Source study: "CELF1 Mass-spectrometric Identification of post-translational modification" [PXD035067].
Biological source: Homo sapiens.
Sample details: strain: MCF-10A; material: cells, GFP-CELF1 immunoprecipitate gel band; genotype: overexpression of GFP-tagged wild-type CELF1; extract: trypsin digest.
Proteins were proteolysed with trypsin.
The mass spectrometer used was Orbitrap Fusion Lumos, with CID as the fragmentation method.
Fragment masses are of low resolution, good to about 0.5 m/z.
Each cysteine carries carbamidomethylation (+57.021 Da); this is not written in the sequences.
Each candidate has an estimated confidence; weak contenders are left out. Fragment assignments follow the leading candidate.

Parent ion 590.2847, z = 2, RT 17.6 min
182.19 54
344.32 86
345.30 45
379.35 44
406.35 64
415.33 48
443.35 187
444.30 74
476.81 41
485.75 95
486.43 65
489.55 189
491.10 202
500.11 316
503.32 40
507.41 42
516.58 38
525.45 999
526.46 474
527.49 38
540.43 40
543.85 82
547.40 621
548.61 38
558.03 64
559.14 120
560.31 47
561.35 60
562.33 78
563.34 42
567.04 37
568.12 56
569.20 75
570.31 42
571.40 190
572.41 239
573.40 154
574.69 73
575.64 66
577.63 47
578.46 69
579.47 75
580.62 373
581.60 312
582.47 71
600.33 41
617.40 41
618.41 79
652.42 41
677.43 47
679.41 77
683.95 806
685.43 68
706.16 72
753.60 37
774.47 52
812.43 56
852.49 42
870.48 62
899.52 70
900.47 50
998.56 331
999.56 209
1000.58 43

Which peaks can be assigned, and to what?
998.56 b(10) | 500.11 b(10)++ | 572.41 a(6) | 999.56 b(10) isotope | 562.33 y(5)-H2O | 679.41 b(7)-H2O | 899.52 b(9) | 406.35 b(4) | 870.48 y(9)-H2O | 812.43 b(8) | 182.19 y(1) | 774.47 y(7) | 900.47 b(9) isotope | 677.43 y(6) | 600.33 b(6) | 503.32 b(5)

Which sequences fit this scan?
KYGGPPPDSVY
Match confidence: 99%